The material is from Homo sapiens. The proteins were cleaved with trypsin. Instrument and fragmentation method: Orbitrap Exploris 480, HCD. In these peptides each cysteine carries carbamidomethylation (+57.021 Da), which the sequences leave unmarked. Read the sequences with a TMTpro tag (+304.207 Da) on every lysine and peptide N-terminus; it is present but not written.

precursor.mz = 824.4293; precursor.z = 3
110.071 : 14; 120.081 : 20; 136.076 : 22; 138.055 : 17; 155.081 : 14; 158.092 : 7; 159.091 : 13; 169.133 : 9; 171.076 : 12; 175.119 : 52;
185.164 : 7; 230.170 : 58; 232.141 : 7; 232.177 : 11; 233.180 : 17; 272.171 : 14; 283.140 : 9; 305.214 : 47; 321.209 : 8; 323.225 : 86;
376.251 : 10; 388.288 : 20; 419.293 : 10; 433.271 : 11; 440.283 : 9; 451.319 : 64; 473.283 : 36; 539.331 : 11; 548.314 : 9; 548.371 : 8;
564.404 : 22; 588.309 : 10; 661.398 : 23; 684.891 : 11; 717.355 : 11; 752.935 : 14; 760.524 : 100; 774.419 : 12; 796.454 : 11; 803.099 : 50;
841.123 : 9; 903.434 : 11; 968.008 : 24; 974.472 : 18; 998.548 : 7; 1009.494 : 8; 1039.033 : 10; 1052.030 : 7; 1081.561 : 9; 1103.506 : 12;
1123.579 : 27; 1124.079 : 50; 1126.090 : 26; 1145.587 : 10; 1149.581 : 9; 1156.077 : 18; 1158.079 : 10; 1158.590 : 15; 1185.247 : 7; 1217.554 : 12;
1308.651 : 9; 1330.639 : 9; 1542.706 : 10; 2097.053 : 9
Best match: QKM(ox)ELNEAWEDLQGR (prob. 99%)
Modifications: oxidation on M3
Theoretical neutral mass: 2470.2772 Da
Explained intensity: 26%
Backbone bonds with an ion: 11 of 14
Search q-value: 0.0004
Protein: Spectrin alpha chain, erythrocytic 1 (SPTA1, P02549)
Fragment matches:
110.071 : 14 (unknown); 120.081 : 20 (unknown); 136.076 : 22 (unknown); 138.055 : 17 (unknown); 155.081 : 14 (unknown); 158.092 : 7 (y1-NH3); 159.091 : 13 (W immonium); 169.133 : 9 (unknown); 171.076 : 12 (unknown); 175.119 : 52 (y1);
185.164 : 7 (unknown); 230.170 : 58 (unknown); 232.141 : 7 (y2); 232.177 : 11 (unknown); 233.180 : 17 (unknown); 272.171 : 14 (unknown); 283.140 : 9 (unknown); 305.214 : 47 (cleaved tag); 321.209 : 8 (unknown); 323.225 : 86 (unknown);
376.251 : 10 (unknown); 388.288 : 20 (unknown); 419.293 : 10 (unknown); 433.271 : 11 (b1); 440.283 : 9 (unknown); 451.319 : 64 (unknown); 473.283 : 36 (y4); 539.331 : 11 (unknown); 548.314 : 9 (unknown); 548.371 : 8 (unknown);
564.404 : 22 (unknown); 588.309 : 10 (y5); 661.398 : 23 (unknown); 684.891 : 11 (b6(2+)); 717.355 : 11 (y6); 752.935 : 14 (unknown); 760.524 : 100 (unknown); 774.419 : 12 (unknown); 796.454 : 11 (unknown); 803.099 : 50 (precursor-CH4SO(3+));
841.123 : 9 (unknown); 903.434 : 11 (y7); 968.008 : 24 (unknown); 974.472 : 18 (y8); 998.548 : 7 (unknown); 1009.494 : 8 (unknown); 1039.033 : 10 (unknown); 1052.030 : 7 (unknown); 1081.561 : 9 (unknown); 1103.506 : 12 (y9);
1123.579 : 27 (unknown); 1124.079 : 50 (unknown); 1126.090 : 26 (unknown); 1145.587 : 10 (unknown); 1149.581 : 9 (unknown); 1156.077 : 18 (unknown); 1158.079 : 10 (unknown); 1158.590 : 15 (unknown); 1185.247 : 7 (unknown); 1217.554 : 12 (y10);
1308.651 : 9 (unknown); 1330.639 : 9 (y11); 1542.706 : 10 (unknown); 2097.053 : 9 (unknown)